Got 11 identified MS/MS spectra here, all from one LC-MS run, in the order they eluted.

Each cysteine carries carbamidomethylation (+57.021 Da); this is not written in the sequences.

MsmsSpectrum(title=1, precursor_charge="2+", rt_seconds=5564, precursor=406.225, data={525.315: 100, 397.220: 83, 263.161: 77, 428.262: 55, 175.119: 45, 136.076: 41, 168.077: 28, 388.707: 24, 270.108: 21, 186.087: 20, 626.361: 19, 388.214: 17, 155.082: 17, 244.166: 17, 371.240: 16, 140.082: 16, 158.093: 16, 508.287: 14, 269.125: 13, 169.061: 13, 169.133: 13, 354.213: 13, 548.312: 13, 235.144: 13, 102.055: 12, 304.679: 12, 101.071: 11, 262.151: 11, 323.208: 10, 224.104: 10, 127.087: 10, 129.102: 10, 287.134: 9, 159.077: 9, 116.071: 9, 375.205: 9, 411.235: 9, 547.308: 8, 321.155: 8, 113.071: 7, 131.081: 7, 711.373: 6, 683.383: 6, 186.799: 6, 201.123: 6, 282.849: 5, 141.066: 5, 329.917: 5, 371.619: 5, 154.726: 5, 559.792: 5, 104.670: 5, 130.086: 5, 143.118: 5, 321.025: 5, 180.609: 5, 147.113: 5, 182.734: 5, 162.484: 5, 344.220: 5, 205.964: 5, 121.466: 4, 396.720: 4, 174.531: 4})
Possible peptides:
* QGTPGPVR (99%)
Annotated peaks:
525.315  y5
397.220  precursor-H2O^2
263.161  y5^2
428.262  y4
175.119  y1
168.077  b2-H2O
270.108  b3-NH3
186.087  b2
626.361  y6
155.082  int. PG
371.240  y3
158.093  a2
508.287  y5-NH3
269.125  b3-H2O
169.061  b2-NH3
354.213  y3-NH3
304.679  y6-H2O^2
101.071  a1
127.087  int. PG-CO
287.134  b3
159.077  int. GT
411.235  y4-NH3
131.081  int. GT-CO
683.383  y7
141.066  int. GT-H2O

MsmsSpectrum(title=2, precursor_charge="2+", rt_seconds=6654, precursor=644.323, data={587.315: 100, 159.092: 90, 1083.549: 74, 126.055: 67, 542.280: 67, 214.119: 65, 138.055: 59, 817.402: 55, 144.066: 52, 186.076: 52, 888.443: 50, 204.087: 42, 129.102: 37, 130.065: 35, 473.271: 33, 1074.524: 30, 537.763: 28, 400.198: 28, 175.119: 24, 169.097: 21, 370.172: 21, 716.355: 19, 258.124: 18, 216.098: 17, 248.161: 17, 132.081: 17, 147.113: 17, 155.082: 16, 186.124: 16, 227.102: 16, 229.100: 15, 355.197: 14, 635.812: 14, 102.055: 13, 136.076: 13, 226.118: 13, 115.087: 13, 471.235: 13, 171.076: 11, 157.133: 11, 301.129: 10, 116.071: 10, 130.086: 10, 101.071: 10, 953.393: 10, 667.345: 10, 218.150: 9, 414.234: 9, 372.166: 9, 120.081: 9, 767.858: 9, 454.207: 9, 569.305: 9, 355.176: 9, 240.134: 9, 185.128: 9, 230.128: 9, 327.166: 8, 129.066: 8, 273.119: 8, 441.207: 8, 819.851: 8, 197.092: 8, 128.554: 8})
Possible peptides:
* VNWATEPGSQAK (90%)
Annotated peaks:
587.315  y6
159.092  imm(W)
214.119  b2
817.402  y8
888.443  y9
129.102  y1-H2O
1074.524  y10
537.763  y10^2
400.198  b3
370.172  int. PGSQ
716.355  y7
147.113  y1
186.124  a2
635.812  precursor-NH3^2
102.055  imm(E)
471.235  b4
130.086  y1-NH3
101.071  imm(Q)
218.150  y2
372.166  int. NWA
454.207  b4-NH3
569.305  y6-H2O
273.119  int. GSQ
441.207  int. PGSQA
197.092  b2-NH3

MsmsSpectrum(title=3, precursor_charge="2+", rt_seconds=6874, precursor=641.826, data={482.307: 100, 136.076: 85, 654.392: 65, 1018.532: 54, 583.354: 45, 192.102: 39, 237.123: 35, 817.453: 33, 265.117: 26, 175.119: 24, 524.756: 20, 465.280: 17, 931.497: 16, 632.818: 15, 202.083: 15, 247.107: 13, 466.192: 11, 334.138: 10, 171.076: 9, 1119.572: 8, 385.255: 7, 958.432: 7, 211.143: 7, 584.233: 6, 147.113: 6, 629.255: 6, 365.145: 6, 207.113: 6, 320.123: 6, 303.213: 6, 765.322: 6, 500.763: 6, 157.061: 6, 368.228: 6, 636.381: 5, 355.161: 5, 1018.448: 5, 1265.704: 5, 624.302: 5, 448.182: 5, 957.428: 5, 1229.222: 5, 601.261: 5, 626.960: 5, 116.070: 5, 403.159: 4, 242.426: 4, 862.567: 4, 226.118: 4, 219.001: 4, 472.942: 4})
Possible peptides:
* YTSNYATPPLR (99%)
Annotated peaks:
482.307  y4
136.076  imm(Y)
654.392  y6
1018.532  y9
583.354  y5
237.123  a2
817.453  y7
265.117  b2
175.119  y1
465.280  y4-NH3
931.497  y8
632.818  precursor-H2O^2
202.083  int. SN
247.107  b2-H2O
466.192  b4
334.138  b3-H2O
1119.572  y10
385.255  y3
211.143  int. PL
629.255  b5
365.145  int. SNY
500.763  y9-H2O^2
368.228  y3-NH3
636.381  y6-H2O
448.182  b4-H2O
601.261  a5

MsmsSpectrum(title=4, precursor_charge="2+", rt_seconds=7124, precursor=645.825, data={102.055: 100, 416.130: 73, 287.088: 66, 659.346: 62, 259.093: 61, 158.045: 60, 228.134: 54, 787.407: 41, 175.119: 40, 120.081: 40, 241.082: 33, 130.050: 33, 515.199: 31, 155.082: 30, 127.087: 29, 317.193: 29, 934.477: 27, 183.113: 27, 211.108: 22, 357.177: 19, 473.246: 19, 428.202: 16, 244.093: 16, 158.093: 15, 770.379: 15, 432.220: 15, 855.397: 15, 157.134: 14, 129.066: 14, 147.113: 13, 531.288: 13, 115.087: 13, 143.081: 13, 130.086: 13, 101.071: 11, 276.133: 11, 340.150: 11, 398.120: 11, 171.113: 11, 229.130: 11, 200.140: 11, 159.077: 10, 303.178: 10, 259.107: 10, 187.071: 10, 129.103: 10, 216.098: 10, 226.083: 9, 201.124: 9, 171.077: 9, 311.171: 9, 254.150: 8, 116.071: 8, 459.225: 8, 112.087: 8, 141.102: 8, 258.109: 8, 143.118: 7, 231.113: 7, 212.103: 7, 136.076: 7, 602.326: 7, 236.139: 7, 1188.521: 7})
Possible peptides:
* LNEFQGAVDAAR (99%)
Annotated peaks:
102.055  imm(E)
659.346  y7
228.134  b2
787.407  y8
175.119  y1
120.081  imm(F)
317.193  y3
934.477  y9
211.108  b2-NH3
357.177  b3
158.093  y1-NH3
770.379  y8-NH3
432.220  y4
531.288  y5
101.071  imm(Q)
340.150  b3-NH3
229.130  y2-NH3
200.140  a2
459.225  y9-NH3^2
112.087  imm(R-NH3)
258.109  int. DAA
602.326  y6

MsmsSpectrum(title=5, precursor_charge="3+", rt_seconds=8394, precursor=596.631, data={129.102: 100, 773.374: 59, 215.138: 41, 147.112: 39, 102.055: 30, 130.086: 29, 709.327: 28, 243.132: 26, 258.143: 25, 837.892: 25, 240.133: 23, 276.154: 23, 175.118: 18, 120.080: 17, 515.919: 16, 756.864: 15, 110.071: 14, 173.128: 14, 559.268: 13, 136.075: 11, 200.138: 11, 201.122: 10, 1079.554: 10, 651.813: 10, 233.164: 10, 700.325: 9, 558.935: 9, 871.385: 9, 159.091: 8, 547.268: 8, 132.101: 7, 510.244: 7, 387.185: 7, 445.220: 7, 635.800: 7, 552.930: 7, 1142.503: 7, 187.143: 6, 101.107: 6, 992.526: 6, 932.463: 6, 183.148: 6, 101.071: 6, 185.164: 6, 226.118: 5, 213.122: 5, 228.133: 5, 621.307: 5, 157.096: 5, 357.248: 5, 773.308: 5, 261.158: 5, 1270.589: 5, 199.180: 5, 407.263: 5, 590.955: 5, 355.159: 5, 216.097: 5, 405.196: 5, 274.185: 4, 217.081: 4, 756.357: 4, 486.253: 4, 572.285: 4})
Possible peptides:
* IEKDNALDRADAAEEK (99%)
Annotated peaks:
129.102  y1-H2O
773.374  y14^2
215.138  a2
147.112  y1
102.055  imm(E)
130.086  y1-NH3
709.327  y13^2
243.132  b2
258.143  y2-H2O
837.892  y15^2
276.154  y2
515.919  y14^3
756.864  b14^2
559.268  y15^3 iso1
651.813  y12^2
700.325  y13-H2O^2
558.935  y15^3
547.268  y5
387.185  y3-H2O
445.220  y8^2
101.107  imm(K)
621.307  b11^2
590.955  precursor-NH3^3
405.196  y3
486.253  b4

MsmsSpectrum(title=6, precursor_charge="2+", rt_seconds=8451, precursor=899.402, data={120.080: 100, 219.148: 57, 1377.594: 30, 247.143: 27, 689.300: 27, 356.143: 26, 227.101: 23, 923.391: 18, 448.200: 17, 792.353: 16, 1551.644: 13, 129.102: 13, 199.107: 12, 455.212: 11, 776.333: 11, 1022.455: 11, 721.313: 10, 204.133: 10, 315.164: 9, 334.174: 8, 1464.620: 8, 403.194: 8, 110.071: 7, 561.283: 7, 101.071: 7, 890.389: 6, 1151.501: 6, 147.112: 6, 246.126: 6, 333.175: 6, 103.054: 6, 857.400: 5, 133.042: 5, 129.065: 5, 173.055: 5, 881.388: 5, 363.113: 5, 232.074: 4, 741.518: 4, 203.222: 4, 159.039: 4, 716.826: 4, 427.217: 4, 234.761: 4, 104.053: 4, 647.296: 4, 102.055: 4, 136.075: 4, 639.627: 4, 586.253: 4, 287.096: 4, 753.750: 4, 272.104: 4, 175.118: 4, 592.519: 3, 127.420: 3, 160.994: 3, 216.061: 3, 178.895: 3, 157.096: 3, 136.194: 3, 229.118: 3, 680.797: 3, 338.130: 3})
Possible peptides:
* FVSSPEEVMACIDEGK (99%)
Annotated peaks:
120.080  imm(F)
219.148  a2
1377.594  y12
247.143  b2
689.300  y12^2
356.143  int. PEE
227.101  int. PE
923.391  y8
448.200  y4
792.353  y7
1551.644  y14
129.102  y1-H2O
199.107  int. PE-CO
455.212  int. PEEV
1022.455  y9
721.313  y6
204.133  y2
315.164  y3-H2O
334.174  b3
1464.620  y13
403.194  b4-H2O
561.283  y5
890.389  precursor-H2O^2
1151.501  y10
147.112  y1
333.175  y3
857.400  b8-H2O
133.042  imm(C(cam))
363.113  int. MAC
232.074  int. AC
104.053  imm(M)
647.296  b6
102.055  imm(E)
586.253  int. PEEVM
229.118  int. EV
338.130  int. PEE-H2O

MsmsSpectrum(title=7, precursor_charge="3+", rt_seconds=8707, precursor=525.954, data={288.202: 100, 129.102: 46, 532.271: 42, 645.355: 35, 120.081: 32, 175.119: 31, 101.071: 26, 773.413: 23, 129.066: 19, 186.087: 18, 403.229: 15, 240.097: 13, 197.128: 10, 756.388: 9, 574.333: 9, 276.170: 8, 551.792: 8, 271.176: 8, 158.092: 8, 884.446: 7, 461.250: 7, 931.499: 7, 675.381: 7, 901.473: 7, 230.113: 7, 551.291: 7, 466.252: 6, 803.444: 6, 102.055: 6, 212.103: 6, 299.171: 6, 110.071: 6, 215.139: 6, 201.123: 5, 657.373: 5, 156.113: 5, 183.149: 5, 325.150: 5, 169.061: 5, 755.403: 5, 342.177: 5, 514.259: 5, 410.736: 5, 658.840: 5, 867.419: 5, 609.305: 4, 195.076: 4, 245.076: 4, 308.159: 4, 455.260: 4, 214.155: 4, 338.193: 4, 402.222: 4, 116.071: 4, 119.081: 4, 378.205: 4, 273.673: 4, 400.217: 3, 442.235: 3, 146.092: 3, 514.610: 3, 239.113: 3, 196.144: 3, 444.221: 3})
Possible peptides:
* FKGQLTQQIEDIR (98%)
Annotated peaks:
288.202  y2
532.271  y4
645.355  y5
120.081  imm(F)
175.119  y1
101.071  imm(Q)
773.413  y6
186.087  int. GQ
403.229  y3
197.128  int. LT-H2O
756.388  y6-NH3
574.333  b5
276.170  b2
271.176  y2-NH3
158.092  y1-NH3
884.446  y7-NH3
461.250  b4
931.499  b8
675.381  b6
901.473  y7
230.113  int. TQ
466.252  b8^2
803.444  b7
102.055  imm(E)
212.103  int. TQ-H2O
299.171  int. GQL
215.139  int. LT
657.373  b6-H2O
755.403  y6-H2O
514.259  y4-H2O
245.076  int. ED
338.193  b6^2
402.222  b7^2
378.205  y6-H2O^2
400.217  int. GQLT
442.235  y7-H2O^2
444.221  b4-NH3

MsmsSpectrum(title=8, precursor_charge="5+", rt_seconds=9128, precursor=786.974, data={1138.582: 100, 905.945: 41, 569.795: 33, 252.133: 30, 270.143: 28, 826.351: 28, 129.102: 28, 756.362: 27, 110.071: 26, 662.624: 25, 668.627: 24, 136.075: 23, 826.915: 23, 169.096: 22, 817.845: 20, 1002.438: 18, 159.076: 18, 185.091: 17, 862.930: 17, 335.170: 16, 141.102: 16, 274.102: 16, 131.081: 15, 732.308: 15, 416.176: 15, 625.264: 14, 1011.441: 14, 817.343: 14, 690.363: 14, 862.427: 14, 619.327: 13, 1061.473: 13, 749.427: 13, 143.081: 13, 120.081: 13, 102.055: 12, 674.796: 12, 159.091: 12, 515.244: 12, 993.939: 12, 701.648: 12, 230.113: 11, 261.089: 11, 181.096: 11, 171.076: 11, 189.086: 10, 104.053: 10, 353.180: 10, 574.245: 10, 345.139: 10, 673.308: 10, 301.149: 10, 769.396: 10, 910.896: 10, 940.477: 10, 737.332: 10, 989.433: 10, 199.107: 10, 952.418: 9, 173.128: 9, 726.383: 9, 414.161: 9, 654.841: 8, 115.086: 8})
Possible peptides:
* SEKEKEEEMEVDSTPATTVSADSAAAVPTAIAANSEHK (90%)
Annotated peaks:
1138.582  y11
905.945  y19^2
569.795  y11^2
252.133  int. TPA-H2O
270.143  int. TPA
826.351  b14^2
129.102  y1-H2O
756.362  y7
110.071  imm(H)
826.915  y17^2
169.096  int. PA
817.845  b14-NH3^2
1002.438  b18-H2O^2
159.076  int. SA
862.930  y18^2 iso1
141.102  int. PA-CO
274.102  int. SAD
131.081  int. SA-CO
732.308  b12^2
625.264  b10^2
1011.441  b18^2
817.343  b14-H2O^2
690.363  y14^2
862.427  y18^2
619.327  y12^2
143.081  int. AA
102.055  imm(E)
674.796  b11^2
230.113  int. SAA
261.089  int. EM
181.096  int. TP-H2O
189.086  a2
104.053  imm(M)
345.139  int. ADSA
301.149  int. SAAA
769.396  y16^2
940.477  y9
989.433  b8
199.107  int. TP
952.418  b17-NH3^2
654.841  y13^2
115.086  int. AA-CO

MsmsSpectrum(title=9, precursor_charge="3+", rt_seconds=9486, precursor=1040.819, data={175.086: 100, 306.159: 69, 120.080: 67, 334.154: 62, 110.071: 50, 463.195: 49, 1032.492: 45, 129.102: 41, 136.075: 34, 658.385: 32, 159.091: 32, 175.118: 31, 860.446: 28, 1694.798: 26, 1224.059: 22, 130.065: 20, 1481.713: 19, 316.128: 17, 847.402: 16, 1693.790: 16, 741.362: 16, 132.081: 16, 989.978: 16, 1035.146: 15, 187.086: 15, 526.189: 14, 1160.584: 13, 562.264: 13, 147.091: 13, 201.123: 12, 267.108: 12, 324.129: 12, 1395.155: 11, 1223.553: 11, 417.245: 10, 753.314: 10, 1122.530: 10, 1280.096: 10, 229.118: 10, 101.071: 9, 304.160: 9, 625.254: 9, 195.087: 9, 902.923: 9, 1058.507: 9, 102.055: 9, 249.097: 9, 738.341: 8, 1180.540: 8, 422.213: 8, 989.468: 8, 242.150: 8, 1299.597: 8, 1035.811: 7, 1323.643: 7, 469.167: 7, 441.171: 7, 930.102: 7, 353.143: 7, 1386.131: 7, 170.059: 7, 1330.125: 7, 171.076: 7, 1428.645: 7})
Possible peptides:
* FWEVISDEHGVQPDGTYKGDSDLQIER (99%)
Annotated peaks:
306.159  a2
120.080  imm(F)
334.154  b2
110.071  imm(H)
463.195  b3
1032.492  y9
136.075  imm(Y)
658.385  y5
159.091  imm(W)
175.118  y1
860.446  y7
1694.798  y15 iso1
1224.059  y22^2 iso1
1481.713  y13
316.128  int. WE
847.402  y15^2
1693.790  y15
741.362  y13^2
989.978  y18^2 iso1
1035.146  precursor-NH3^3
1160.584  y10
562.264  b4
201.123  int. IS
267.108  int. EH
324.129  int. EHG
1223.553  y22^2
417.245  y3
1122.530  y20^2
1280.096  y23^2
229.118  int. EV
101.071  imm(Q)
304.160  y2
195.087  int. HG
902.923  y16-NH3^2
102.055  imm(E)
249.097  int. EH-H2O
422.213  y7-NH3^2
989.468  y18^2
242.150  int. LQ
1299.597  b11
1323.643  y11
469.167  int. SDEH

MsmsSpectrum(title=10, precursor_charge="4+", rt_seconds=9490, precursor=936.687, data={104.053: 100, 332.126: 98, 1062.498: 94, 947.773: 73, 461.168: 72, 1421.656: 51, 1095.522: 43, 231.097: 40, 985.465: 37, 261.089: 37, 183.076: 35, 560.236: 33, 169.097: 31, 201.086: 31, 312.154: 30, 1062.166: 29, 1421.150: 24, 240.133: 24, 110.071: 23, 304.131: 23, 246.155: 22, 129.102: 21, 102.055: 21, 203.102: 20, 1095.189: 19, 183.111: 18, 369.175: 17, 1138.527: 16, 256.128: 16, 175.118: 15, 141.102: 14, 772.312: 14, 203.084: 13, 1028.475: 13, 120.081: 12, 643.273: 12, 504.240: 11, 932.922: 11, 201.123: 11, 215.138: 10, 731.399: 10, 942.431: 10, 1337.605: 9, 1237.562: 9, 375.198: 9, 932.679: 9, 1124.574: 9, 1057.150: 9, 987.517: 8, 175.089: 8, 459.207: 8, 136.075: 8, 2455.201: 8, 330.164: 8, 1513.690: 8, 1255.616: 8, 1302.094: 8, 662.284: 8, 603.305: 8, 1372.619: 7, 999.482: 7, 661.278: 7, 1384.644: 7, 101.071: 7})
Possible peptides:
* (+42.01)-SAMEVTEIPAAESEQMKEQVEEMHQQKVEEAR (99%)
Annotated peaks:
104.053  imm(M)
332.126  b3
1062.498  y27^3 iso1
947.773  y24^3
461.168  b4
1421.656  y24^2 iso1
1095.522  y28^3 iso1
231.097  int. TE
985.465  y25^3
261.089  int. ME
183.076  b2-H2O
560.236  b5
169.097  int. PA
201.086  b2
312.154  int. EVT-H2O
1062.166  y27^3
1421.150  y24^2
240.133  int. PAA
110.071  imm(H)
304.131  a3
246.155  y2
102.055  a1
203.102  int. TE-CO
1095.189  y28^3
183.111  int. VT-H2O
369.175  int. PAAE
175.118  y1
141.102  int. PA-CO
772.312  b7-H2O
203.084  int. AM
1028.475  y26^3
643.273  b6-H2O
504.240  y4
201.123  int. VT
731.399  y6
375.198  y3
1124.574  y9
987.517  y8
175.089  int. AM-CO
459.207  int. EVTE
330.164  int. EVT
1513.690  y12
1255.616  y10
603.305  y5
1372.619  y23^2
999.482  y16^2
661.278  b6
1384.644  y11
101.071  imm(Q)

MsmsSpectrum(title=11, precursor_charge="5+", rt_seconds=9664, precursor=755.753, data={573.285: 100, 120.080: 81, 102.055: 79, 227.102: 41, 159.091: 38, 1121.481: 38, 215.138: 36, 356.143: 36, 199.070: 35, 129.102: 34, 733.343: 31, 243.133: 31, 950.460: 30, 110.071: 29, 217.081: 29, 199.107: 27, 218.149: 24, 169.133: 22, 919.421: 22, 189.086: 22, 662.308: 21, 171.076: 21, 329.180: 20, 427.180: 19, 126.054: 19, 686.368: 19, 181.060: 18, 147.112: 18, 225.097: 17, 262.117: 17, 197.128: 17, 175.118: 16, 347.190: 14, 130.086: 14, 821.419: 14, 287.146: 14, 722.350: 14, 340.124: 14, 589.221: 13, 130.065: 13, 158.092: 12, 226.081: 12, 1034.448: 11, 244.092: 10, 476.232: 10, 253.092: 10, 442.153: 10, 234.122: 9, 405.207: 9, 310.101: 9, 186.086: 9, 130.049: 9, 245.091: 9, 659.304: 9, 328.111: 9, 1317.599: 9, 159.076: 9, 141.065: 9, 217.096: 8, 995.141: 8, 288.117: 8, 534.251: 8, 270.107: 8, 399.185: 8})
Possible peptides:
* ESENFNASEIEIVSHDSHADKSDFTGELLPEEAK (90%)
Annotated peaks:
573.285  y5
120.080  imm(F)
102.055  a1
227.102  int. PE
215.138  int. EI-CO
356.143  int. PEE
199.070  b2-H2O
129.102  y1-H2O
243.133  int. EI
110.071  imm(H)
217.081  b2
199.107  int. PE-CO
218.149  y2
189.086  a2
329.180  y3-H2O
427.180  int. PEEA
686.368  y6
147.112  y1
225.097  int. SH
262.117  int. NF
347.190  y3
130.086  y1-NH3
287.146  y5^2
340.124  int. SHD
589.221  b5-H2O
158.092  int. NA-CO
226.081  int. EN-H2O
244.092  int. EN
476.232  y4
253.092  int. HD
442.153  b4-H2O
234.122  int. NF-CO
186.086  int. NA
328.111  b3-H2O
159.076  int. AS
141.065  int. AS-H2O
995.141  y27^3
288.117  int. ASE
270.107  int. ASE-H2O
Probable co-eluting peptide: KLDFSMVEPVSDWAQETER (3+), giving y1 175.118, y3 405.207, y4 534.251, y5 662.308, b6 722.350, y6 733.343, b7 821.419, y7 919.421, b8 950.460, y8 1034.448, y9 1121.481, y11 1317.599

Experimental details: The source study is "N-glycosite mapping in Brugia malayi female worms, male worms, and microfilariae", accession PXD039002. The sample originates from Brugia malayi. The sample: material: whole worms; time: adult male; treatment: PNGase F deglycosylation in 18O water; extract: total tryptic peptides (no enrichment). Protease used: trypsin. The mass spectrometer was Q Exactive.